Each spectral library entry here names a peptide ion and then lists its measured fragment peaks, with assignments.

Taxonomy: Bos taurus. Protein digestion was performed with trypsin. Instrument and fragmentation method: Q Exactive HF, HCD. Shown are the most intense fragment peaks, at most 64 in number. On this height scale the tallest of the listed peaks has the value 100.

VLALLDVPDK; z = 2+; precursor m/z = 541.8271
143.1180 49
147.1126 17 y(1)
157.1338 11
171.1129 23
171.1499 8
173.6897 6
175.1188 10
183.1484 8
183.6816 6
185.1294 8
185.1649 100 a(2)
199.1807 81
202.1075 7
204.1345 24
213.1598 50 b(2)
219.1121 12
225.1232 8
227.1754 24
263.1054 7
267.1168 10
284.1967 32 b(3)
286.1380 7
303.9777 32
304.0201 11
319.1632 16
341.1805 8 y(3)-18
354.0300 9
357.1749 8
359.1928 70 y(3)
361.2189 9
413.2407 12 int ALLD
419.6906 13
425.2471 7
439.3182 6
458.2609 19 y(4)
466.2300 18
470.3327 15
476.2449 6
523.2278 8
563.7644 13
573.2839 18 y(5)
613.2983 20
621.2765 18
635.2452 9
670.8105 24
686.3747 19 y(6)
705.3306 7
718.3455 8
727.3489 59
728.3338 39
729.3246 12
766.3494 7
785.4840 9
786.4955 10
787.4913 15
799.4584 23 y(7)
838.3771 19
839.3641 43
856.3879 41
862.4189 7
870.4908 81 y(8)
969.4738 12
976.0758 7
984.6113 7
Est. probability: 0.99